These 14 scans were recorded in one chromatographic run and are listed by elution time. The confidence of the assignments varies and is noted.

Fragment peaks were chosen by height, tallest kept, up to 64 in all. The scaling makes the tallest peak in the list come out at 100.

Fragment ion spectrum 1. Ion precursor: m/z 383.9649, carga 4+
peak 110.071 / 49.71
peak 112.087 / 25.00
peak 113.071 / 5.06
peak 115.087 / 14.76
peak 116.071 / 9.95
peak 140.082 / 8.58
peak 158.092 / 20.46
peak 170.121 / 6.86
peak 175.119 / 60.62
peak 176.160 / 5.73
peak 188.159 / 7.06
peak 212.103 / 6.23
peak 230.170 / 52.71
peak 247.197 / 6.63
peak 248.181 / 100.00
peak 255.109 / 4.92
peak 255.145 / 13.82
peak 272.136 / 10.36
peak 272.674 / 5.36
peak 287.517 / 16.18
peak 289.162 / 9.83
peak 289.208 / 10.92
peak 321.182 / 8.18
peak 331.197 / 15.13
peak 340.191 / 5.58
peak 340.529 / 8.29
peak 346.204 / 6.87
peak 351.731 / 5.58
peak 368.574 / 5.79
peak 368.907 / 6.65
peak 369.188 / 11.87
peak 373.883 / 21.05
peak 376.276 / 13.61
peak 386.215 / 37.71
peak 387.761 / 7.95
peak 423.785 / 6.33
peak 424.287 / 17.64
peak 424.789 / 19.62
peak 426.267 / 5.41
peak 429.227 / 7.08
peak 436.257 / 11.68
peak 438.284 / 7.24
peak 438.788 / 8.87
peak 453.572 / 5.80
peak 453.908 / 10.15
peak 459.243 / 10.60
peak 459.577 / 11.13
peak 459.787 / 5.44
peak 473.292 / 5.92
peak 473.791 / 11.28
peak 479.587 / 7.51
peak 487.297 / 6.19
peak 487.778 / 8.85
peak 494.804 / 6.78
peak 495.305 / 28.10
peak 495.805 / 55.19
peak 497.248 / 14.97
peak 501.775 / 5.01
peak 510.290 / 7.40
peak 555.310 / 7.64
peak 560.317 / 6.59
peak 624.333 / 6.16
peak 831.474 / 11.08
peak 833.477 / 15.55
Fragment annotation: no ion series assigned
Likeliest peptide: no peptide assigned
Measured neutral mass: 1531.830 Da

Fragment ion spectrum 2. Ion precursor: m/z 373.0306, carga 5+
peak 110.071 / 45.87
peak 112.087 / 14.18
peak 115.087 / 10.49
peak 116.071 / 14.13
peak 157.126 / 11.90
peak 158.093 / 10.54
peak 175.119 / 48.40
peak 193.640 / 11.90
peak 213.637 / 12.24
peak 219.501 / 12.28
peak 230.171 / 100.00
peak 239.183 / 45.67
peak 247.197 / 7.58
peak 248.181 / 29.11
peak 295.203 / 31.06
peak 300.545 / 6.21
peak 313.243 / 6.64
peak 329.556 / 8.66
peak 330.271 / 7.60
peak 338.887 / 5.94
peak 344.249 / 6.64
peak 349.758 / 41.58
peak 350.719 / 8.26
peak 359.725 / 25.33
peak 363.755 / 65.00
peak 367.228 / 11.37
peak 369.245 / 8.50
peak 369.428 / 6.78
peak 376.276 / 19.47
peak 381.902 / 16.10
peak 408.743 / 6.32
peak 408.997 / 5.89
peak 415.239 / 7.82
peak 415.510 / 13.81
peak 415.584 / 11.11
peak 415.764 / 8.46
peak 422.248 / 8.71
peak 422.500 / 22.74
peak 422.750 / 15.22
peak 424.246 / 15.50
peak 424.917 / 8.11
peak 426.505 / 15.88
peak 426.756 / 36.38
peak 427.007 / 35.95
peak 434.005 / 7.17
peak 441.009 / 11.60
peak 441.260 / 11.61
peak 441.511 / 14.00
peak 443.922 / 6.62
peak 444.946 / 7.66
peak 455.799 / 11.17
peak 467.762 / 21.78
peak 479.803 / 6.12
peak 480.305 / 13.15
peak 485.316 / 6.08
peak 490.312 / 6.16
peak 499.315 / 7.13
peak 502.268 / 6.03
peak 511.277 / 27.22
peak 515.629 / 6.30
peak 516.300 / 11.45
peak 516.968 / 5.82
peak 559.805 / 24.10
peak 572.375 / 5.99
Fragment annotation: 175.12 is y1, 295.20 is y3^2+, 359.73 is y4^2+, 424.25 is y5^2+, 467.76 is y6^2+, 511.28 is y7^2+, 559.81 is y8^2+, 193.64 is b1^2+, 338.89 is b5^3+, 381.90 is b6^3+, 424.92 is b7^3+, 443.92 is b8^3+, 158.09 is y1-NH3, 572.38 is y3-NH3, 350.72 is y4-H2O^2+, 415.24 is y5-H2O^2+, 502.27 is y7-H2O^2+, 363.76 is b2-NH3^2+, 455.80 is b4-NH3^2+, 499.32 is b5-NH3^2+, 369.43 is p-H2O^5+, 112.09 is immonium R-NH3, 230.17 is tag ion
Likeliest peptide: [TMT6plex]-RK[TMT6plex]PSSEEGK[TMT6plex]R
Match confidence: 95%
Calculated mass: 1860.1150 Da; Explained intensity: 45%; Measured neutral mass: 1860.117 Da

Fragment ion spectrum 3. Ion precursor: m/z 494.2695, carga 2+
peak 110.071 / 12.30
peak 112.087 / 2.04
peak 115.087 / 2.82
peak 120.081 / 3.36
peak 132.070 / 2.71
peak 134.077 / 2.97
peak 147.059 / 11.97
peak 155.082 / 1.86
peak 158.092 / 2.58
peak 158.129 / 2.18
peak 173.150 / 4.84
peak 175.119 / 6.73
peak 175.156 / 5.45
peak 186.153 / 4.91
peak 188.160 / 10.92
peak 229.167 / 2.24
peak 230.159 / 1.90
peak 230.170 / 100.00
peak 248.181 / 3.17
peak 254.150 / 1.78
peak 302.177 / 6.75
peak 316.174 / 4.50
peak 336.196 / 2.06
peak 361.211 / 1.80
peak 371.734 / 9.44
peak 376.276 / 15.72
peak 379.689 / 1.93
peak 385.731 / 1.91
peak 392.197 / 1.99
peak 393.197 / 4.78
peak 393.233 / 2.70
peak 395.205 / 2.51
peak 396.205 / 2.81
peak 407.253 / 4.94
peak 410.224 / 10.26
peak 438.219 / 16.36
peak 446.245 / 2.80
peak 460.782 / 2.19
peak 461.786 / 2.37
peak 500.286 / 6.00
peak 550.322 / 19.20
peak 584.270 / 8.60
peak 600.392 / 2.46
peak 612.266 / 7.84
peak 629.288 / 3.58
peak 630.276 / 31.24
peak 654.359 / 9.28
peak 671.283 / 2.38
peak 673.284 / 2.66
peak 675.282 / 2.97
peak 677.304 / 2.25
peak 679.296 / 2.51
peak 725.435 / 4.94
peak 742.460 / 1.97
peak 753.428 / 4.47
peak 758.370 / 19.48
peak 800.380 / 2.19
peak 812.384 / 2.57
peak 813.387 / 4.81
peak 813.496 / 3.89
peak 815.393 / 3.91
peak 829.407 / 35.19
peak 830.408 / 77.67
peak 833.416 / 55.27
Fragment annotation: no ion series assigned
Likeliest peptide: none found
Measured neutral mass: 986.524 Da

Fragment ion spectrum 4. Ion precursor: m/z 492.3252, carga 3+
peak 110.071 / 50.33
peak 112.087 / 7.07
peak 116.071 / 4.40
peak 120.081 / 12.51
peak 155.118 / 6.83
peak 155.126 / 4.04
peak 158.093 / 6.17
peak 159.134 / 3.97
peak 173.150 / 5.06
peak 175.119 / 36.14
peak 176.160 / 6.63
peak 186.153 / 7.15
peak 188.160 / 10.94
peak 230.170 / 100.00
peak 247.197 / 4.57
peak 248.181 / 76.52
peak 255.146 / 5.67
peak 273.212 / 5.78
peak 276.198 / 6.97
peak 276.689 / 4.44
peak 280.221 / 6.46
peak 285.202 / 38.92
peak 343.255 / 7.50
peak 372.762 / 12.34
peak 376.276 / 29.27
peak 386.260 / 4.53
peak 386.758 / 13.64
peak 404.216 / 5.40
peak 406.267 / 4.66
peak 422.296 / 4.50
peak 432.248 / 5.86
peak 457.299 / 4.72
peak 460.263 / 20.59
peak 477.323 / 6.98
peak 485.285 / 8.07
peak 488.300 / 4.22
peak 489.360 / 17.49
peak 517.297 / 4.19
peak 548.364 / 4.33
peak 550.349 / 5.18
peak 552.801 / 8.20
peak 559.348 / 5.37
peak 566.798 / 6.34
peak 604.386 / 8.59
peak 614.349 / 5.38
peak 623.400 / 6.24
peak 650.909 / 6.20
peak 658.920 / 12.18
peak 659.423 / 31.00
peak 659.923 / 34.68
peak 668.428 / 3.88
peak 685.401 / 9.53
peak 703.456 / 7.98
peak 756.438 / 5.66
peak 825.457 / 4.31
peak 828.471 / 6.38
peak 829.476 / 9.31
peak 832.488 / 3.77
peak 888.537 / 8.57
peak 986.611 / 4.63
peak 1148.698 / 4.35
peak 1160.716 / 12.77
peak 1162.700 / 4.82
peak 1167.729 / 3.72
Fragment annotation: 376.28 is y1, 489.36 is y2, 604.39 is y3, 703.46 is y4, 888.54 is y6, 386.76 is b3^2+, 986.61 is b5, 550.35 is b6^2+, 230.17 is tag ion
Likeliest peptide: [TMT6plex]-K[TMT6plex]GQVDLK[TMT6plex]
Match confidence: 80%
Measured neutral mass: 1473.954 Da

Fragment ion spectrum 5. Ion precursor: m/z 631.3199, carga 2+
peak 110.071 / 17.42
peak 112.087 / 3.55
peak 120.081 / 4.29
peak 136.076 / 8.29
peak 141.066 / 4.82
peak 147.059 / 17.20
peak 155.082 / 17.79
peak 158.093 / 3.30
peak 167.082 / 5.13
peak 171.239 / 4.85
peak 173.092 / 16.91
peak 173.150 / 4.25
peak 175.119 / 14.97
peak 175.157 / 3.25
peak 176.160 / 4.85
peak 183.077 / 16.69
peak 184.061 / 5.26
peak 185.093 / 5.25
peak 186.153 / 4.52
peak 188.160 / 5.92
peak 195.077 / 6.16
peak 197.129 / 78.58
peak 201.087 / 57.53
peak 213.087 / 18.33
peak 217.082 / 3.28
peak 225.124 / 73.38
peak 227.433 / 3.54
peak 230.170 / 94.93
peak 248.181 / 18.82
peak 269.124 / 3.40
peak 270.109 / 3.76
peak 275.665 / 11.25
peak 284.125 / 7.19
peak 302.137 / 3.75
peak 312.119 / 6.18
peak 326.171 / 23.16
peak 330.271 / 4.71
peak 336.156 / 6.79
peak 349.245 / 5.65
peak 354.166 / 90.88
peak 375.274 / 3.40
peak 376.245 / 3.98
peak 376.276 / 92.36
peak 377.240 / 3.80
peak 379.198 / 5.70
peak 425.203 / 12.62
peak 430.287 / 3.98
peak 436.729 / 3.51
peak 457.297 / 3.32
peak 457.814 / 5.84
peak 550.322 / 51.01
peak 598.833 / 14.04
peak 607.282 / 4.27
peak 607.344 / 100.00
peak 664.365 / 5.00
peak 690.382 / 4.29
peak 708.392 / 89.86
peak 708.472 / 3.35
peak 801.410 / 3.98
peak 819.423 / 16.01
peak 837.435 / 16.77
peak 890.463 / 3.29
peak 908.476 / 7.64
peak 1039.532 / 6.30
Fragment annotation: no ion series assigned
Likeliest peptide: unidentified
Measured neutral mass: 1260.625 Da

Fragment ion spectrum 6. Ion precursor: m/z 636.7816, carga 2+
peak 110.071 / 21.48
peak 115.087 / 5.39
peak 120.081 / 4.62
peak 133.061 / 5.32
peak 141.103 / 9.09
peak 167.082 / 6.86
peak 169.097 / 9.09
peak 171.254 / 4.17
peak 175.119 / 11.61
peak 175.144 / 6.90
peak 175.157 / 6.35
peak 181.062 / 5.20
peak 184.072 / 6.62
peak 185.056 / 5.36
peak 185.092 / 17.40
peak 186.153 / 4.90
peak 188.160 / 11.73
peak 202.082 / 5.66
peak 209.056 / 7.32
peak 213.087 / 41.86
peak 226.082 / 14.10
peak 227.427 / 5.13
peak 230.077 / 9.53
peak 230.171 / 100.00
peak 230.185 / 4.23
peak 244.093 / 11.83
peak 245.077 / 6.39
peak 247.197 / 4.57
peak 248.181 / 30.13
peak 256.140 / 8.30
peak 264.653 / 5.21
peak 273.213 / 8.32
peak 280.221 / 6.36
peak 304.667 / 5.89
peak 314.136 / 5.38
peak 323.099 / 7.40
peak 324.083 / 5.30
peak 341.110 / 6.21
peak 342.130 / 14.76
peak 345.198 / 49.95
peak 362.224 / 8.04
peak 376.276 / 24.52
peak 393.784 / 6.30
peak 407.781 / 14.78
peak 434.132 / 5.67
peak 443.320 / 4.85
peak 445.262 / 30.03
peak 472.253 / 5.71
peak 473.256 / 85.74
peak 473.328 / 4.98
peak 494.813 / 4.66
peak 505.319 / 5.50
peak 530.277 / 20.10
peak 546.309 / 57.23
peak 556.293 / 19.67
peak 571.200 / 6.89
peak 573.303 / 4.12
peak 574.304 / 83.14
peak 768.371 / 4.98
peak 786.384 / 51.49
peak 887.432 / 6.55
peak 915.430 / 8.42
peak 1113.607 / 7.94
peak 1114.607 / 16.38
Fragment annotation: no ion series assigned
Likeliest peptide: none found
Measured neutral mass: 1271.549 Da

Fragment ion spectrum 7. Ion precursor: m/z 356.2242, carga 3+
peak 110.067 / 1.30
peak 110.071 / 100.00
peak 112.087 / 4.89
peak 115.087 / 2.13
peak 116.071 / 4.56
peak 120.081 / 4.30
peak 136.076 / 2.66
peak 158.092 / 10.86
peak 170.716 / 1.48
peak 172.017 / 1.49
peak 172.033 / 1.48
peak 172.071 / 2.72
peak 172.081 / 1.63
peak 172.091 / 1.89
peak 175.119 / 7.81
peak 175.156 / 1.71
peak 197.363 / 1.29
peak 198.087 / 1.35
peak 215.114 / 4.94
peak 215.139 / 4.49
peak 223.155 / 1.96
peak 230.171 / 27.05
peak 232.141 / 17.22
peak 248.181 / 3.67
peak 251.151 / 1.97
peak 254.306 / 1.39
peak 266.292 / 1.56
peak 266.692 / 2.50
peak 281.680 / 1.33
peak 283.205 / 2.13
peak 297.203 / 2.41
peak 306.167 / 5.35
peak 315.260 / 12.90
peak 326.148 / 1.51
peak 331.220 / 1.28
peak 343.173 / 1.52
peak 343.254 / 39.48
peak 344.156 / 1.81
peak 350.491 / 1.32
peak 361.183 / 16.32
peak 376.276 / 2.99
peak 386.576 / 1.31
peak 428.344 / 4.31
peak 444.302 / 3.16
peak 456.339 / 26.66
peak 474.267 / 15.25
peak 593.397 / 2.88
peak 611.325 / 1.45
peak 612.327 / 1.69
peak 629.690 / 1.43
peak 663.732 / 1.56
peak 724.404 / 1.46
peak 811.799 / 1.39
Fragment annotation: 175.12 is y1, 232.14 is y2, 361.18 is y3, 474.27 is y4, 611.33 is y5, 306.17 is y5^2+, 724.40 is y6, 343.25 is b1, 456.34 is b2, 593.40 is b3, 297.20 is b3^2+, 158.09 is y1-NH3, 215.11 is y2-NH3, 343.17 is y3-H2O, 344.16 is y3-NH3, 172.09 is y3-H2O^2+, 315.26 is a1, 428.34 is a2, 223.16 is internal LH-CO, 251.15 is internal LH, 110.07 is immonium H, 112.09 is immonium R-NH3, 230.17 is tag ion
Likeliest peptide: [TMT6plex]-LLHLEGR
Match confidence: 95%
Calculated mass: 1065.6498 Da; Explained intensity: 83%; Measured neutral mass: 1065.651 Da

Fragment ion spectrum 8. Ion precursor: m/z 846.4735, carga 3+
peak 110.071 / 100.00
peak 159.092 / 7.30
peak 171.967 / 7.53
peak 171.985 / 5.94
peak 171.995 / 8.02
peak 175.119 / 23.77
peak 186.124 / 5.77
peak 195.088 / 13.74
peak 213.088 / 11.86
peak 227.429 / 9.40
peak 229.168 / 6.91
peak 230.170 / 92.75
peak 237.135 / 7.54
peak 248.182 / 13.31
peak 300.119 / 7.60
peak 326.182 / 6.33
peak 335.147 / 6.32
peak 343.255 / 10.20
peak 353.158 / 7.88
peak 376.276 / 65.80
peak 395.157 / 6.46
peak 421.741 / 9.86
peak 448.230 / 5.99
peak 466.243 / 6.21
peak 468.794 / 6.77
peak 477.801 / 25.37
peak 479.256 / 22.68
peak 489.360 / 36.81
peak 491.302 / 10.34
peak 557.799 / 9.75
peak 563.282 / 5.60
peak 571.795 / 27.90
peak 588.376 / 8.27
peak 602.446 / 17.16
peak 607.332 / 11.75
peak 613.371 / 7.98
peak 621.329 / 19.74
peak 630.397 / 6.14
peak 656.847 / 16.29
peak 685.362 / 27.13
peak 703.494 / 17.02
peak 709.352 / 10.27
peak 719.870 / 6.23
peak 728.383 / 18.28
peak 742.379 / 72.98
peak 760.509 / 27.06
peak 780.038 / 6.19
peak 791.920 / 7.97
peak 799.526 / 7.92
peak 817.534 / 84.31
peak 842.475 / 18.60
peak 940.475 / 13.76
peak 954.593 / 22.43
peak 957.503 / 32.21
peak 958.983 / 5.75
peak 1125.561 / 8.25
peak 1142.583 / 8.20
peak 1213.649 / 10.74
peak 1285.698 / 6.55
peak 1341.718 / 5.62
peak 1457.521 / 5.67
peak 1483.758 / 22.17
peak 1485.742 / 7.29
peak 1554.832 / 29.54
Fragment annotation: no ion series assigned
Likeliest peptide: no confident match
Measured neutral mass: 2536.399 Da
Seems to contain ions of: [TMT6plex]-IMRPDDANVAGNVHGGTILK[TMT6plex] (3+, m/z 846.14): 376.28 is y1, 489.36 is y2, 602.45 is y3, 630.40 is b3, 703.49 is y4, 760.51 is y5, 817.53 is y6, 842.48 is b5, 954.59 is y7, 957.50 is b6, 1142.58 is b8, 1483.76 is b12

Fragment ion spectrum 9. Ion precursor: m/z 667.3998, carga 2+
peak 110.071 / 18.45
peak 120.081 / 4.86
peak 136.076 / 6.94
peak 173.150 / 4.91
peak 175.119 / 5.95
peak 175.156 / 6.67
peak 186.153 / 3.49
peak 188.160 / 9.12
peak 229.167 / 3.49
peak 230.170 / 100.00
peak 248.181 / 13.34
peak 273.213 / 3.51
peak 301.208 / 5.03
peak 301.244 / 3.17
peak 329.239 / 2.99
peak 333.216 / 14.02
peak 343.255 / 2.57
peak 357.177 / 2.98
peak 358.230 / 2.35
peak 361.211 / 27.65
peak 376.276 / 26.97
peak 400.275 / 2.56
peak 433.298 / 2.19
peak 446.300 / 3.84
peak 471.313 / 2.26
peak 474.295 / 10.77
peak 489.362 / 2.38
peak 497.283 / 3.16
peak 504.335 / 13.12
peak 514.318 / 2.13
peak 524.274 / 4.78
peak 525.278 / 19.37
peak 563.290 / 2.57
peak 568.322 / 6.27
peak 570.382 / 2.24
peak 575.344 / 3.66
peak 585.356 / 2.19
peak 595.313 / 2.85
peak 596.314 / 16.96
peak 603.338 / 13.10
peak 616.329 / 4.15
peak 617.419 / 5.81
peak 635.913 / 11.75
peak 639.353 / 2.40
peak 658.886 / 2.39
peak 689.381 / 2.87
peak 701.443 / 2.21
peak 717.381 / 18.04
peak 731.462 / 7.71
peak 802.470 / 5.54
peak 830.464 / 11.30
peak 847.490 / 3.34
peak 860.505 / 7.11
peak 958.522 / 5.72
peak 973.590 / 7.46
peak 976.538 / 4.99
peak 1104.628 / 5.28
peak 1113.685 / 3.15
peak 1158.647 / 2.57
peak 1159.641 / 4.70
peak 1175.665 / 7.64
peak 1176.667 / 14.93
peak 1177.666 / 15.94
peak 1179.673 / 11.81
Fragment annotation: 376.28 is y1, 504.34 is y2, 301.21 is b1, 616.33 is b3, 830.46 is b5, 958.52 is b6, 701.44 is y4-NH3, 273.21 is a1, 802.47 is a5, 658.89 is p-NH3^2+, 230.17 is tag ion
Likeliest peptide: [TMT6plex]-AWELTQK[TMT6plex]
Match confidence: 20%
Competing matches: [TMT6plex]-AWETLQK[TMT6plex] (prob. 20%)
The peaks leave doubt about the order of one residue pair.
Measured neutral mass: 1332.785 Da

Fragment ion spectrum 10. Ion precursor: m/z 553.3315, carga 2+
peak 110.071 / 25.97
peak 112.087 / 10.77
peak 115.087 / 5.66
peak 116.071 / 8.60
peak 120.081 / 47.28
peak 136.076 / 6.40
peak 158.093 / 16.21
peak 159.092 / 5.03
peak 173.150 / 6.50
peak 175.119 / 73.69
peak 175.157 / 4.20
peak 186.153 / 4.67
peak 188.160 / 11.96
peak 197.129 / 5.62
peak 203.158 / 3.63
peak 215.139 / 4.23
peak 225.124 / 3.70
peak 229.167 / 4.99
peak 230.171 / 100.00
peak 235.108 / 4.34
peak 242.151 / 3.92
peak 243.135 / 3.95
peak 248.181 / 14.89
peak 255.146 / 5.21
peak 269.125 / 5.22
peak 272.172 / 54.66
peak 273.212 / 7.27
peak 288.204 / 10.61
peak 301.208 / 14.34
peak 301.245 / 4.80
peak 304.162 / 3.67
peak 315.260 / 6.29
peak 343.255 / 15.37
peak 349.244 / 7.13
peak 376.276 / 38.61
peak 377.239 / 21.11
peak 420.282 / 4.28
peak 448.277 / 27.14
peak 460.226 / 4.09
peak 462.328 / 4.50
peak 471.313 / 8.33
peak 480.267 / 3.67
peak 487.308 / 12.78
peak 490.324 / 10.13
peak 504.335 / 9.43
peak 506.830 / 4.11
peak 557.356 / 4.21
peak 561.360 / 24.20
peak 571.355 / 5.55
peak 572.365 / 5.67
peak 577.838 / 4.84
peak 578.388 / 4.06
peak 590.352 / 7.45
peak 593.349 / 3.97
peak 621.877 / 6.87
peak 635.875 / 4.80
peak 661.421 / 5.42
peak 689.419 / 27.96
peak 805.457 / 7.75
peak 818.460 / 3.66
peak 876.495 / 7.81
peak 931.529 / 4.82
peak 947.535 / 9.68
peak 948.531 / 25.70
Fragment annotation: 175.12 is y1, 304.16 is y2, 805.46 is y6, 301.21 is b1, 448.28 is b2, 561.36 is b3, 689.42 is b4, 158.09 is y1-NH3, 273.21 is a1, 420.28 is a2, 661.42 is a4, 112.09 is immonium R-NH3, 120.08 is immonium F, 230.17 is tag ion
Likeliest peptide: [TMT6plex]-AFLQLER
Match confidence: 80%
Measured neutral mass: 1104.648 Da

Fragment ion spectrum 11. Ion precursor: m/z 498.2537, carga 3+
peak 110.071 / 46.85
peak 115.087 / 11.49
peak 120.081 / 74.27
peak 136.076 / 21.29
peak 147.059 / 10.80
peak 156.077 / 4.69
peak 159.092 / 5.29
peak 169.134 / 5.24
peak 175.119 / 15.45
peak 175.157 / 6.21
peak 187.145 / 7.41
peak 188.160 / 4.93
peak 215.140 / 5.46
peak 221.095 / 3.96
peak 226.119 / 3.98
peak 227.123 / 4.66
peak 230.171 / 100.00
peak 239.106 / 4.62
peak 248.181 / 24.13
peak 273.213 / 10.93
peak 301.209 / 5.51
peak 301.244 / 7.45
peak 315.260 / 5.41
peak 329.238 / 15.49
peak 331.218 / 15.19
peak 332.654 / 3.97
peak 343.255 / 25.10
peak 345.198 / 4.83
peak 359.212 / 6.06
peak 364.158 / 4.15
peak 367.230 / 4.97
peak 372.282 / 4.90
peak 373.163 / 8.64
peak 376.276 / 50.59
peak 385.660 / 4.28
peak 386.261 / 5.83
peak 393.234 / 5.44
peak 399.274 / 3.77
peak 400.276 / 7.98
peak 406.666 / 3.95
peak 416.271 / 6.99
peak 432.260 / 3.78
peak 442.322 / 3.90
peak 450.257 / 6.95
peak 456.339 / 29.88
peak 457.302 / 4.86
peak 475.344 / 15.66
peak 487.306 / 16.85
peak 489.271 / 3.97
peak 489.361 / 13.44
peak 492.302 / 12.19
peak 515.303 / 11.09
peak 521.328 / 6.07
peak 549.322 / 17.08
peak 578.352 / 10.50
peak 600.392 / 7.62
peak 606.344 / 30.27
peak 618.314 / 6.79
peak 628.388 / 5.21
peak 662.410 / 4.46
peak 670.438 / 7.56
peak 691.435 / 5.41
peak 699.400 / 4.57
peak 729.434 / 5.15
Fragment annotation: no ion series assigned
Likeliest peptide: not identified
Measured neutral mass: 1491.739 Da

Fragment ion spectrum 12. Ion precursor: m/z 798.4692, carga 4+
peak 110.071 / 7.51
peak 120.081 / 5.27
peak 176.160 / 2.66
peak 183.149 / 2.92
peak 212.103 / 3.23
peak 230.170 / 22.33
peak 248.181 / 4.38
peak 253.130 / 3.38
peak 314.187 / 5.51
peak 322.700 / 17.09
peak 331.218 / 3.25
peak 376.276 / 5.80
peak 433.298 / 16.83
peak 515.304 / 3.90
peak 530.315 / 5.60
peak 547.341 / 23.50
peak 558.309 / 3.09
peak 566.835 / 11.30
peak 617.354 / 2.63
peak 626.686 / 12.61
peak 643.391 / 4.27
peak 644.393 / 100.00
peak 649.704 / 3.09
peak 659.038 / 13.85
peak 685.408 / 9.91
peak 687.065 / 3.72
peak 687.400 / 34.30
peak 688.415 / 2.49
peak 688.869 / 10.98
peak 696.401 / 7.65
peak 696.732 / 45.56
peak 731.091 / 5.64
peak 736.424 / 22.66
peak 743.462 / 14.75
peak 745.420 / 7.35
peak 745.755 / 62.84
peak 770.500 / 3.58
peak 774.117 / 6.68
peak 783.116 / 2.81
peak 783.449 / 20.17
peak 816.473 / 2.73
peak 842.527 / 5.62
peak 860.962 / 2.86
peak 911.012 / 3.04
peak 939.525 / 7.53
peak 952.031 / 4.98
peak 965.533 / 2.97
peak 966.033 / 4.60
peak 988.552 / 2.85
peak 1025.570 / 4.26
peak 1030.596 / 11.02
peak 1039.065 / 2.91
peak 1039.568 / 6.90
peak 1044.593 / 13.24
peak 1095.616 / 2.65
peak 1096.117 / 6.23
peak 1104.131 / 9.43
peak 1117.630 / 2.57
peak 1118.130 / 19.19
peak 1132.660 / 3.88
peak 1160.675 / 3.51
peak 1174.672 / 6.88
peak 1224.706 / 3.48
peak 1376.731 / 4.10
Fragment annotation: no ion series assigned
Likeliest peptide: no peptide assigned
Measured neutral mass: 3189.848 Da

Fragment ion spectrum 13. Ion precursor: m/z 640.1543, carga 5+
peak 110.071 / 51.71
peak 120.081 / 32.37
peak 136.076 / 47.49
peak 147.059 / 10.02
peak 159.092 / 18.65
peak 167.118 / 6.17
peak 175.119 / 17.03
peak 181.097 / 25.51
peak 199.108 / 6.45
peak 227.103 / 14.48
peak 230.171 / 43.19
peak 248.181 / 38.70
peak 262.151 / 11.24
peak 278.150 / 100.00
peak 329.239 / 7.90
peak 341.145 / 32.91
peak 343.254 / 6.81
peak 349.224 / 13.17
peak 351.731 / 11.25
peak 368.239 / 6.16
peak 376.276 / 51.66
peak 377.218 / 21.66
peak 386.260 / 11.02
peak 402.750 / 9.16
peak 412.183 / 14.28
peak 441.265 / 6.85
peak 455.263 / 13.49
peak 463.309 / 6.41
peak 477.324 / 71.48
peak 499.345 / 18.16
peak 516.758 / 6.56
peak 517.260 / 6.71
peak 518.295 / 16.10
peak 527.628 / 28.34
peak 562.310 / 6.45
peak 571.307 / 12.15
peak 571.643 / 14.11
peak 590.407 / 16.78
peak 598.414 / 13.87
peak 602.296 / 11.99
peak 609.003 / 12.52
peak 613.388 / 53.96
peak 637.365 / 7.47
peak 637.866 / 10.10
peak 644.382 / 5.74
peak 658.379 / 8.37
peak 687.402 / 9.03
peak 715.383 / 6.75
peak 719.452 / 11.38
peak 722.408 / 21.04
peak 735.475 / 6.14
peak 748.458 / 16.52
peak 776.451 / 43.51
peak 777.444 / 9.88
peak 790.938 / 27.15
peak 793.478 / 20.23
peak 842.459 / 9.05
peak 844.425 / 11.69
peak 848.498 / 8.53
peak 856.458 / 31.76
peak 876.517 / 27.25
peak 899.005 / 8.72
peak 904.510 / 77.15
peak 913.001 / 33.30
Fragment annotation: 376.28 is y1, 477.32 is y2, 590.41 is y3, 719.45 is y4, 848.50 is y5, 343.25 is b1, 598.41 is b4, 735.48 is b5, 368.24 is b5^2+, 455.26 is b6^2+, 658.38 is b10^2+, 722.41 is b11^2+, 790.94 is b12^2+, 527.63 is b12^3+, 856.46 is b13^2+, 571.31 is b13^3+, 913.00 is b14^2+, 609.00 is b14^3+, 341.15 is internal PEN, 412.18 is internal PENA, 110.07 is immonium H, 230.17 is tag ion, 571.64 is b13^3+ iso1
Likeliest peptide: [+229.1629]-LLAAHC[+71.0371]IVGHQHMIPENALEEITK[+229.1629]
Match confidence: 90%
Measured neutral mass: 3195.735 Da

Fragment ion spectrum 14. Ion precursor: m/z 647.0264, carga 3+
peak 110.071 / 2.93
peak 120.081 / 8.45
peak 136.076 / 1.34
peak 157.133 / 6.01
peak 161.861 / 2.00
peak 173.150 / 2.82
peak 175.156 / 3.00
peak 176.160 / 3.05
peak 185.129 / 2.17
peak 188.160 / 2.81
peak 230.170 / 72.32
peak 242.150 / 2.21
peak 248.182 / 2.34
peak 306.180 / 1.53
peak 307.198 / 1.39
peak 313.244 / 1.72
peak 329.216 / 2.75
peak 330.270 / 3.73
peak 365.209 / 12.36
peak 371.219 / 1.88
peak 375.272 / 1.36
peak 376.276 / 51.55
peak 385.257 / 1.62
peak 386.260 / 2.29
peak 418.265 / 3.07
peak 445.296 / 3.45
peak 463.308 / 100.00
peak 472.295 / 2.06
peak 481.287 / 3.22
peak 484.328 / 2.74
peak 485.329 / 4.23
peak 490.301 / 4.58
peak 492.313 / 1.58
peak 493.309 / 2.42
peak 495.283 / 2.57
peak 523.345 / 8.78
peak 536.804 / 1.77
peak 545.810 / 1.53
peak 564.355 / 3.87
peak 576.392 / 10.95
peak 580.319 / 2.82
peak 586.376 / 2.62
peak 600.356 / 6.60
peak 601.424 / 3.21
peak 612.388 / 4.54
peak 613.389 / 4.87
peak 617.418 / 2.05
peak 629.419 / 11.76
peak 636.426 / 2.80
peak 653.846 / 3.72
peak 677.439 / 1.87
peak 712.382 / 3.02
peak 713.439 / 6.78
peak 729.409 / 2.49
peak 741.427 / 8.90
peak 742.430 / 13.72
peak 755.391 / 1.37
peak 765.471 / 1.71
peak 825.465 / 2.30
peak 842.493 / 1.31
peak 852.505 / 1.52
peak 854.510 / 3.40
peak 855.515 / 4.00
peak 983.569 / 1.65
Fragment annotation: 376.28 is y1, 463.31 is y2, 564.36 is y3, 677.44 is y4, 472.30 is b2, 600.36 is b3, 713.44 is b4, 445.30 is y2-H2O, 230.17 is tag ion
Likeliest peptide: [TMT6plex]-ELQLPSMSM[Oxidation]LTSK[TMT6plex]
Match confidence: 40%
Competing matches: [TMT6plex]-ELQLPSM[Oxidation]SMLTSK[TMT6plex] (prob. 30%)
Localization is not certain.
Measured neutral mass: 1938.057 Da

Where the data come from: The sample material stems from Homo sapiens. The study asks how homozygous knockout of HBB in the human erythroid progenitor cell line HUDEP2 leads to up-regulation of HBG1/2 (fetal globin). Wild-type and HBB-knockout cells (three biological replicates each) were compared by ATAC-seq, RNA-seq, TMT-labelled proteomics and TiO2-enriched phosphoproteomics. The sample: strain: HUDEP2; material: cells; mixed conditions: wild type and HBB knockout. Digestion protease: trypsin. Peptides were fragmented with HCD and the spectra were recorded on LTQ Orbitrap.